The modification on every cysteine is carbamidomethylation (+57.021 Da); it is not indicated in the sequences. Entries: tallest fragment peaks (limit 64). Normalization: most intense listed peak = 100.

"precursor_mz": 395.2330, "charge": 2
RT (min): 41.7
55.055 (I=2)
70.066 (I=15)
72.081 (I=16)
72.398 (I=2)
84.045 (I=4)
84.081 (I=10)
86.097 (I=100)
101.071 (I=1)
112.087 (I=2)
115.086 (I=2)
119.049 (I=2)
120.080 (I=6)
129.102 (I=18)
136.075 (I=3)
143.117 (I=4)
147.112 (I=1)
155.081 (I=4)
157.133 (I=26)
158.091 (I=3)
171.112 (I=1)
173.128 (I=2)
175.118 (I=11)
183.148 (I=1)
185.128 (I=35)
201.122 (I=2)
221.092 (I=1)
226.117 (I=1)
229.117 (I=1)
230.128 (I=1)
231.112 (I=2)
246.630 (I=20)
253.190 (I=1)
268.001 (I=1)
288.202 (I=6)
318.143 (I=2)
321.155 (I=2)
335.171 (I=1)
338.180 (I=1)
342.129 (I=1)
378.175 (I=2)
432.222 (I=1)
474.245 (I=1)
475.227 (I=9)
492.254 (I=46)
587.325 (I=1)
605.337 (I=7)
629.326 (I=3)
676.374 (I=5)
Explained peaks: y1 175.12 | y2 338.18 | y4 492.25 | y4^2 246.63 | y5 605.34 | y6 676.37 | b2 185.13 | y1-17 158.09 | y2-17 321.16 | y3-17 378.18 | y4-18 474.25 | y4-17 475.23 | a2 157.13 | int(PG) 155.08 | int(GY) 221.09 | int(PGY) 318.14 | imm. P 70.07 | imm. L/I 86.10 | imm. R-17 112.09 | imm. Y 136.08
Proposed peptides: {"LALPGYR": "99%"}
Modifications: none
Calculated monoisotopic mass: 788.4545 Da
Share of listed intensity explained: 75%
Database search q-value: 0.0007
From protein: N-acetyltransferase domain-containing protein (NITMOv2_1961, A0A0K2GBQ2)
Organism: Nitrospira moscoviensis
Precursor neutral mass: 788.451 Da

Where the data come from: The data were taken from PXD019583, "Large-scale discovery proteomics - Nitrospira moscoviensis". Origin (species): Nitrospira moscoviensis. Conditions of this sample: run type: fraction series; strain: M-1; genome: NZ_CP011801.1; material: cells; medium: NOB mineral salts medium with nitrite; setting: membrane bioreactor, steady state; extract: soluble protein fraction, high pH reversed-phase fractionated; fraction: high pH fraction 4. Protein cleavage by trypsin. Measurements were performed with Q Exactive as the instrument.